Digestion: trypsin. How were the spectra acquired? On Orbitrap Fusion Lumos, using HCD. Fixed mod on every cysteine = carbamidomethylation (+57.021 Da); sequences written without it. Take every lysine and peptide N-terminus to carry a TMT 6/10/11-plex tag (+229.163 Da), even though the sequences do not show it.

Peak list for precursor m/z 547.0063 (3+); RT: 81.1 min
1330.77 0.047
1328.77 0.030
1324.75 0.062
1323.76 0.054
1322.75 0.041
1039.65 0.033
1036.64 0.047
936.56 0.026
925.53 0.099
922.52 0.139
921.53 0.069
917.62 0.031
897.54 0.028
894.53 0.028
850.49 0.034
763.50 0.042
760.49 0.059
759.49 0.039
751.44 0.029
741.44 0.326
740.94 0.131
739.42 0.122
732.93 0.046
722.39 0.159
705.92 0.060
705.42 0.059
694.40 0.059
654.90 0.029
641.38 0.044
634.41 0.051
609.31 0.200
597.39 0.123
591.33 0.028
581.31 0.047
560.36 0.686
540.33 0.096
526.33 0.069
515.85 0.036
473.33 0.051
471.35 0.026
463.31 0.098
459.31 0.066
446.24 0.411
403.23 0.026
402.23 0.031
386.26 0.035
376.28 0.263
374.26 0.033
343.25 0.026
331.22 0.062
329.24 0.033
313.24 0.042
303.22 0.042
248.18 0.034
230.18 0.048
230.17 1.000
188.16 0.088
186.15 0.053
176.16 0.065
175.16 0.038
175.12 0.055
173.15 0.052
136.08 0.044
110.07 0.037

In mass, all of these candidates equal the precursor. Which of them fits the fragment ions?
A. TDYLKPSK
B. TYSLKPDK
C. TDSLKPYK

Answer: A (TDYLKPSK).

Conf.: 0.99
Annotated peaks:
imm(Y): 136.08
intact tag: 230.17
a1: 303.22
b1: 331.22
y1: 376.28
b2: 446.24
y4++: 459.31
y2: 463.31
y5++: 515.85
b5++: 540.33
y3: 560.36
a3: 581.31
y6++: 597.39
b3: 609.31
YLK internal: 634.41
y7++: 654.90
a4: 694.40
b4: 722.39
y4: 917.62